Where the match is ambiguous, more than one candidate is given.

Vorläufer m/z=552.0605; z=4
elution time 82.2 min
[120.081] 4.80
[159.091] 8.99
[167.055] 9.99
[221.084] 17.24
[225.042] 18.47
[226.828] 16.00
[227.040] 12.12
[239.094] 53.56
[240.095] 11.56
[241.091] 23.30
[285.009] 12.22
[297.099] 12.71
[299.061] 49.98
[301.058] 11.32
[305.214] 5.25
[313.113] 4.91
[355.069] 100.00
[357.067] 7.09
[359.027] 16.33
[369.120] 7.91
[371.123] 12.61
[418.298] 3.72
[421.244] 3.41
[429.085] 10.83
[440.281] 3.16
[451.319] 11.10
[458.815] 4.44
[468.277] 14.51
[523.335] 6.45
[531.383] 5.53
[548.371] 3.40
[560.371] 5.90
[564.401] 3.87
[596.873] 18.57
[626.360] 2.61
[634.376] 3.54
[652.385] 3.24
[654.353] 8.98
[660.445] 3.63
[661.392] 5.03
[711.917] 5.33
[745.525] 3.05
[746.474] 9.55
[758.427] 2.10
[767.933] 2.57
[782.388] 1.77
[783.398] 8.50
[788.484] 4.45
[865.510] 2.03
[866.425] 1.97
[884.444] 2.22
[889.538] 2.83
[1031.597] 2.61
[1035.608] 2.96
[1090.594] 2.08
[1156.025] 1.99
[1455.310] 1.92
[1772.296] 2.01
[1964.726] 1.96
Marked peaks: 451.32 = y1, 548.37 = y2, 458.82 = y5^2, 523.34 = y6^2, 596.87 = y7^2, 661.39 = y8^2, 711.92 = y9^2, 468.28 = b1, 654.35 = b2, 783.40 = b3, 884.44 = b4, 652.39 = y8-H2O^2, 767.93 = y10-NH3^2, 866.43 = b4-H2O, 440.28 = a1, 626.36 = a2, 120.08 = immonium F, 159.09 = immonium W, 305.21 = whole tag
Peptide: (+304.21)-YWETEFEVLRPK(+304.21)
Confidence in the match: secure, 99%
Competing matches: n/a
Modified residues: a TMTpro tag on the N-terminus and a TMTpro tag on K12
Explained intensity: 20%
Bonds covered: 9 of 11
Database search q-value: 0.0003
Source protein: Transcriptional regulator (Bd1640, Q6MMI9)
Location: 82-93
Organism: Bdellovibrio bacteriovorus
Observed mass: 2204.213 Da
Stretches of unproven order: V8-R10

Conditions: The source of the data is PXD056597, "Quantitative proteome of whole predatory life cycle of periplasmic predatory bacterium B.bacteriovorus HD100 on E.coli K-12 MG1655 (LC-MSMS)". The analysed material came from Bdellovibrio bacteriovorus HD100. Sample details: strain: HD100 and K-12 MG1655; material: cell pellet; genotype: wild type; medium: Ca/HEPES buffer. The digest was prepared with trypsin. Recorded on Orbitrap Fusion Lumos.